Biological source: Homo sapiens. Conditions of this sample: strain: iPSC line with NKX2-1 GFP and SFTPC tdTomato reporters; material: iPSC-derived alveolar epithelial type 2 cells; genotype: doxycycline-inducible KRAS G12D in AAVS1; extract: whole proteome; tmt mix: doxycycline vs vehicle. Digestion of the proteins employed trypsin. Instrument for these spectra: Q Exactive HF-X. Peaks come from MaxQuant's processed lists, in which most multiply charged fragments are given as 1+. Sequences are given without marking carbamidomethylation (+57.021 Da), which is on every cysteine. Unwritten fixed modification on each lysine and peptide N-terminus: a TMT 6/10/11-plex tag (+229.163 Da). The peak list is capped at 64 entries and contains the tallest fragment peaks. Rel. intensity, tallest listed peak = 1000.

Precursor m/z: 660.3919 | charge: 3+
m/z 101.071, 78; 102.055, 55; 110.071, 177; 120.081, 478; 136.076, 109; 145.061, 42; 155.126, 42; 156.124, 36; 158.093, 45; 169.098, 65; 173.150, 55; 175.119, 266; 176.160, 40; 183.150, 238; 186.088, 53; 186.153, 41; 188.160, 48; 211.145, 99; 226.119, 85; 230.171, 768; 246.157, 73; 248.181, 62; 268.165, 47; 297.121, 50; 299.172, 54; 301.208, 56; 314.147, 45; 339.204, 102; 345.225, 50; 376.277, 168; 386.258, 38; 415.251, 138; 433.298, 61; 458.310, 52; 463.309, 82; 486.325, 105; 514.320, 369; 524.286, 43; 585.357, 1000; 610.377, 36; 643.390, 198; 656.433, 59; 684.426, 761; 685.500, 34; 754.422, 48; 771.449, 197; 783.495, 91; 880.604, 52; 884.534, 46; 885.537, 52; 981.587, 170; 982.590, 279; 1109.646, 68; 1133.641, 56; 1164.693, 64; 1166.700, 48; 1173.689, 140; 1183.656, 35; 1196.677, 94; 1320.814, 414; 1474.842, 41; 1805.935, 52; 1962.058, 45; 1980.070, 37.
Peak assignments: y1 (175.119); y2 (246.157); y3 (345.225); y4 (458.310); y6 (643.390); y7 (771.449); y8 (884.534); y9 (981.587); y11 (1109.646); y12 (1196.677); b1 (301.208); b2 (415.251); b3 (514.320); b4 (585.357); b5 (684.426); b6 (783.495); y1-NH3 (158.093); y7-NH3 (754.422); a3 (486.325); a5 (656.433); internal SG (145.061); internal AP (169.098); internal PL-CO (183.150); internal QG (186.088); internal PL (211.145); internal GAP (226.119); internal LQG (299.172); internal QGQ (314.147); internal PLQ (339.204); internal PLQGQ (524.286); imm. Q (101.071); tag ion (230.171); y8 13C (885.537)
Likeliest peptide: ANVAVVSGAPLQGQLVAR [very high]
Modified residues: only the fixed ones | Chemical formula: C84[13C]4H152N25[15N]O25 | Theoretical neutral mass: 1978.1526 Da | Error: +0.6 ppm | Share of listed intensity explained: 66% | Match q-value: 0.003 | Organism: Homo sapiens | Order not shown by the fragments: G8-A9, G13-Q14